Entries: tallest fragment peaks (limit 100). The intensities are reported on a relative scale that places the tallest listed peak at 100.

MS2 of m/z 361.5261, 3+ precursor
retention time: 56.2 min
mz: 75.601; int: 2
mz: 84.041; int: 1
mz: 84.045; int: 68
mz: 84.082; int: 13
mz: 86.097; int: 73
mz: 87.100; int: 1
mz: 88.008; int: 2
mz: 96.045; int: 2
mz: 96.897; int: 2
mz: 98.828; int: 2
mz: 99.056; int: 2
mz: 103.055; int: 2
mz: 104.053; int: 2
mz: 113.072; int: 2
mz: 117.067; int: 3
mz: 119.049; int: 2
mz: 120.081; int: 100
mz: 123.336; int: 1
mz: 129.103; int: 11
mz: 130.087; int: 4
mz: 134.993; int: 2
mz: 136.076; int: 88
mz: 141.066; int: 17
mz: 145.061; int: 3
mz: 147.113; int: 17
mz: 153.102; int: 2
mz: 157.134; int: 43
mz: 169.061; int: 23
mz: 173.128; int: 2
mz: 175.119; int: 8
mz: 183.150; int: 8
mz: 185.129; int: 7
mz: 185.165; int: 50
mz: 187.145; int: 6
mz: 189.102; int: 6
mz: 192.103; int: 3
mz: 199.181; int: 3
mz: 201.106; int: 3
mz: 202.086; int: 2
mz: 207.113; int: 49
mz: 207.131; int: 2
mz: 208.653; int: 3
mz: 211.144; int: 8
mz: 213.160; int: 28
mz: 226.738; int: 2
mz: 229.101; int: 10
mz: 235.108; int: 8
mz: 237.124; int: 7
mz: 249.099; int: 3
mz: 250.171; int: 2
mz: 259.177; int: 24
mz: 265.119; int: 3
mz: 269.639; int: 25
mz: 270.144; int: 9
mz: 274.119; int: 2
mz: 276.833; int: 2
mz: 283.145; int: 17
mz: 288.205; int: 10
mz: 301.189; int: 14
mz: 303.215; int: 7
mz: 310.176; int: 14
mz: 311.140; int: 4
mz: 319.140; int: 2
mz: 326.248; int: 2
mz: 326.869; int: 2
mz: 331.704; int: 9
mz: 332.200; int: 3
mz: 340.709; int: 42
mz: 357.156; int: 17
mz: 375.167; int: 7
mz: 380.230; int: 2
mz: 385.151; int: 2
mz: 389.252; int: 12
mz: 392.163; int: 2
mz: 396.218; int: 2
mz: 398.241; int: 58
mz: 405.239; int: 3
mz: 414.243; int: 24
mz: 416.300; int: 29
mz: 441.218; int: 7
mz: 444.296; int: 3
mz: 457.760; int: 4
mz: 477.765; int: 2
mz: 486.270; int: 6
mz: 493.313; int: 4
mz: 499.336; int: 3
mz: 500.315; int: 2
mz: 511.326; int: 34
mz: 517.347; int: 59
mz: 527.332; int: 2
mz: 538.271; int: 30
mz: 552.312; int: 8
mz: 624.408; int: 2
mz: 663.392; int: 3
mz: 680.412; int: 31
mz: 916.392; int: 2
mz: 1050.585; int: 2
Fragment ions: 84.045 is E-H2O immonium; 84.082 is K-NH3 immonium; 86.097 is L/I immonium; 87.100 is L/I immonium isotope; 136.076 is Y immonium; 175.119 is y1; 208.653 is y3^2+; 250.171 is y4-H2O^2+; 259.177 is y4^2+; 303.215 is y2; 331.704 is y5-H2O^2+; 340.709 is y5^2+; 375.167 is a3; 385.151 is b3-H2O; 416.300 is y3; 499.336 is y4-H2O; 500.315 is y4-NH3; 517.347 is y4; 680.412 is y5
Proposed sequence: EC(cam)LYTLKR
Confidence in the match: 99%
Alternatives: -
PTMs: carbamidomethylation on C2
Calculated mass: 1081.5590 Da
Precursor mass error: -2.3 ppm
Intensity explained: 37%
Cleavages seen: 5 of 7
Species: Mus musculus
Observed mass: 1081.556 Da
Residues whose order the peaks leave open: E1-L3
Likely interfering peptide: VILPPGK (2+, m/z 362.24): 147.113 is y1; 213.160 is b2; 301.189 is y3; 398.241 is y4; 511.326 is y5; 624.408 is y6

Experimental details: The sample originates from Mus musculus. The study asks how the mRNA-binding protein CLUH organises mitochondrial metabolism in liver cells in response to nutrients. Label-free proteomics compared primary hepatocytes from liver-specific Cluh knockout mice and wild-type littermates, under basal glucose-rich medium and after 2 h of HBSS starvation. The sample was digested using trypsin. Spectra were recorded on Q Exactive using HCD fragmentation.